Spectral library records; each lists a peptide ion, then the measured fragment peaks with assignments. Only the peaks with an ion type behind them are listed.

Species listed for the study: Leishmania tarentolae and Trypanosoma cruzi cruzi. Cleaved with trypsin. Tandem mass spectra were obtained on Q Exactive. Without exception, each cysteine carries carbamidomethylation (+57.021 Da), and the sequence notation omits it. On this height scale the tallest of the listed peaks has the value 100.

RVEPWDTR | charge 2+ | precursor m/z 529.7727
74.0608 2 T immonium
112.0872 4 R-NH3 immonium
157.1083 4 y1-H2O
158.0922 3 y1-NH3
175.1192 8 y1
239.1508 1 b2-NH3
258.1555 1 y2-H2O
259.1403 4 y2-NH3
276.1665 100 y2
357.2247 1 a3
368.1929 2 b3-NH3
385.2191 8 b3
399.1674 1 int. PWD
640.3579 1 a5
668.3538 2 b5
674.3280 4 y5
766.3531 5 b6-NH3
783.3782 43 b6
902.4338 2 y7
Probability correct: 99%